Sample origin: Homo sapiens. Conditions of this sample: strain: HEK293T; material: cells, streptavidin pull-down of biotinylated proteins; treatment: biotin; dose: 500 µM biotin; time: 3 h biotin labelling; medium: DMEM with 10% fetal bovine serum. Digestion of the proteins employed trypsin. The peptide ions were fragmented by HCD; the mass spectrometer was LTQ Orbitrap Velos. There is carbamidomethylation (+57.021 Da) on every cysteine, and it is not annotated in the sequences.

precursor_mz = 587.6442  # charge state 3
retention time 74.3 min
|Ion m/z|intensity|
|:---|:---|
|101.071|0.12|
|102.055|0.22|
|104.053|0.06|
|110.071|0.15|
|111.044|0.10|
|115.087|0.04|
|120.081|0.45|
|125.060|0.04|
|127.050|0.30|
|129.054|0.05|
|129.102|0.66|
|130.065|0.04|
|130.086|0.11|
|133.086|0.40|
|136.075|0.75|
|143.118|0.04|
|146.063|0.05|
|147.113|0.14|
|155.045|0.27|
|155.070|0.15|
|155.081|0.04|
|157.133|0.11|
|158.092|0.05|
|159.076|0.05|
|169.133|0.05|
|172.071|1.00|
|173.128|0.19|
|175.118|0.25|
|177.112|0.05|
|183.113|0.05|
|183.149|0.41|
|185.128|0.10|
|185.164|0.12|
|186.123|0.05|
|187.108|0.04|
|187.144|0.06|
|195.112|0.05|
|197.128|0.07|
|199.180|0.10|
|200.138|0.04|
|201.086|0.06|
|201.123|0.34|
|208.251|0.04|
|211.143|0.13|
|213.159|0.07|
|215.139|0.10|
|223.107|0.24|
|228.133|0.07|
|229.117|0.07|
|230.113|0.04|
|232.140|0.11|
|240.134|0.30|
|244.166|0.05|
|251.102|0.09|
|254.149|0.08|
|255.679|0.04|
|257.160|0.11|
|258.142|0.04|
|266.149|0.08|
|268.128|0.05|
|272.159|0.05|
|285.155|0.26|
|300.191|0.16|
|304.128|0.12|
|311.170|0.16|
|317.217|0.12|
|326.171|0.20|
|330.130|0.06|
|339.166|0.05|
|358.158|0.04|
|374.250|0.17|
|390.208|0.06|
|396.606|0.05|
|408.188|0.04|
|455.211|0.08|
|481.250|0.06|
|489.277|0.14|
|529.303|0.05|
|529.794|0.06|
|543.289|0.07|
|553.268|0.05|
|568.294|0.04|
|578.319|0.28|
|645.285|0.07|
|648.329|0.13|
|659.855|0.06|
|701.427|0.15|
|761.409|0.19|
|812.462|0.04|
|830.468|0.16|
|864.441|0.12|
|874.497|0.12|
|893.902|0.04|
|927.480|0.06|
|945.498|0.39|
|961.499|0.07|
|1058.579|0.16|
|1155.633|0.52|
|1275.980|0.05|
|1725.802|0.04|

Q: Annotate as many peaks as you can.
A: 147.113 is y1 +K, 374.250 is y3 +RA, 489.277 is y4 +D, 701.427 is y6 +LV, 830.468 is y7 +E, 945.498 is y8 +D, 1058.579 is y9 +I, 529.794 is y9^2, 1155.633 is y10 +P, 578.319 is y10^2, 659.855 is y11^2 +Y, 172.071 is b2 +GN, 285.155 is b3 +L, 129.102 is y1-18, 130.086 is y1-17, 200.138 is y2-18, 201.123 is y2-17, 812.462 is y7-18, 927.480 is y8-18, 155.045 is b2-17, 268.128 is b3-17, 339.166 is b4-17, 257.160 is a3, 254.149 is LAS-18 internal, 272.159 is LAS internal, 326.171 is PID internal, 358.158 is IDE internal, 455.211 is PIDE internal, 568.294 is PIDEL internal, 102.055 is immonium E, 136.075 is immonium Y

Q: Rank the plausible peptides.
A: GNLASYPIDELVDRAK 99%

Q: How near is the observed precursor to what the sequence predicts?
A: Error +0.2 ppm vs. calculated m/z 587.6441.

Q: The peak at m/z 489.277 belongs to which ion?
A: m/z 489.277 corresponds to y4, i.e. the last 4 residues (DRAK), charge 1+.

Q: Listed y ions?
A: y1, y3, y4, y6, y7, y8, y9, y10 and y11.